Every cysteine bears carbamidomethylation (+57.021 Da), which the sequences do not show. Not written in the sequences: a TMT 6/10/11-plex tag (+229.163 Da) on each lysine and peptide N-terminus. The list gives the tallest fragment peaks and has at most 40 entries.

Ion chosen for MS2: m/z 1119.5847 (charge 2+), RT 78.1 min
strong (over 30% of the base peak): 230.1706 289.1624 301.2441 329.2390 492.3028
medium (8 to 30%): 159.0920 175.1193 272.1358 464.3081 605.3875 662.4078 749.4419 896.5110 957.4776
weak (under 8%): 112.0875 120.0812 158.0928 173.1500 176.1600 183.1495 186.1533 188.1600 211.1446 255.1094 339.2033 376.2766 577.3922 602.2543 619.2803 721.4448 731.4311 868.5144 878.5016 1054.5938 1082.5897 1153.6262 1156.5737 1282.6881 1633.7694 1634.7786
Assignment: VYIGSFWAQPLQNTDNR - 99%
Chemical formula: C99[13C]4H153N26[15N]O29
Theoretical neutral mass: 2237.1432 Da
Precursor mass error: +5.2 ppm
Share of listed intensity explained: 94%
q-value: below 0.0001
Source protein: EH domain-containing protein 4 (Ehd4, Q9EQP2)
Organism: Mus musculus
Labelled peaks: y1 +R 175.1193; y2 +N 289.1624; y5 +NTD 619.2803; y8 +PLQ 957.4776; y10 +AQ 1156.5737; y14 1633.7694; b1 +V 329.2390; b2 +Y 492.3028; b3 +I 605.3875; b4 +G 662.4078; b5 +S 749.4419; b6 +F 896.5110; b7 +W 1082.5897; b8 +A 1153.6262; y1-NH3 158.0928; y2-NH3 272.1358; y5-NH3 602.2543; b5-H2O 731.4311; b6-H2O 878.5016; a1 301.2441; a2 464.3081; a3 577.3922; a5 721.4448; a6 868.5144; a7 1054.5938; int. PL-CO 183.1495; int. PL 211.1446; int. QPL 339.2033; imm. R-NH3 112.0875; imm. F 120.0812; imm. W 159.0920; tag ion 230.1706; y14 13C 1634.7786

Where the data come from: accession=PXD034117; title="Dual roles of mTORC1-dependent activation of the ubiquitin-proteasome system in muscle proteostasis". The sample analysed here came from Mus musculus. Sample conditions: material: skeletal muscle. The peptides come from proteins digested with trypsin. Instrument | Q Exactive HF.